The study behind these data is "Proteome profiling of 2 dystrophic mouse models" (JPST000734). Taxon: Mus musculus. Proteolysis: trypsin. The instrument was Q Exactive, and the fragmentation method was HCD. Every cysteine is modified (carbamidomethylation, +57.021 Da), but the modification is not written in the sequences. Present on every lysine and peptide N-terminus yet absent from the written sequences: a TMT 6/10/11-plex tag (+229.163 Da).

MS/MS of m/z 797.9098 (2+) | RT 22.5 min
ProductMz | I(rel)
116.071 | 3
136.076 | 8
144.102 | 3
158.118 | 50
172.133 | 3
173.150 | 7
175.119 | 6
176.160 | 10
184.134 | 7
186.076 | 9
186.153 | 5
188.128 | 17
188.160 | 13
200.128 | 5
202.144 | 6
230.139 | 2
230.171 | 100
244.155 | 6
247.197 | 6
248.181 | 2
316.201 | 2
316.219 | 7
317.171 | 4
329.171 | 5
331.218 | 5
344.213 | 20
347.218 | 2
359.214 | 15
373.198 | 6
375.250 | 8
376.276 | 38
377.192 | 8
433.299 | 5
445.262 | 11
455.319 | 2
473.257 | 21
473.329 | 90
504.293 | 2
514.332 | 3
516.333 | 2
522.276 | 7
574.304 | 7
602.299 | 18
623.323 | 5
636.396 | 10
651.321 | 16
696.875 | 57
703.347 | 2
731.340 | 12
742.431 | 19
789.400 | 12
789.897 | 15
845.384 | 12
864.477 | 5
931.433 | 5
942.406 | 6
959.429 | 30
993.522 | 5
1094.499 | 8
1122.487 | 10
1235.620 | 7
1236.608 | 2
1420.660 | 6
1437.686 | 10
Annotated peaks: y1 +K (376.28), y2 +P (473.33), y3 +Y (636.40), y5 +NN (864.48), y6 +E (993.52), b1 +N (344.21), b2 +E (473.26), b3 +E (602.30), b4 +E (731.34), b5 +N (845.38), b6 +N (959.43), b7 +Y (1122.49), y2-18 (455.32), b6-17 (942.41), a1 (316.22), a2 (445.26), a3 (574.30), a4 (703.35), a6 (931.43), a7 (1094.50), precursor-17(2+) (789.40), immonium Y (136.08), intact tag (230.17), precursor-17(2+)+i (789.90)
Likeliest peptide: NEEENNYPK (confident)
Modifications: only the fixed ones; Theoretical neutral mass: 1593.8040 Da; Intensity explained: 56%; Species: Mus musculus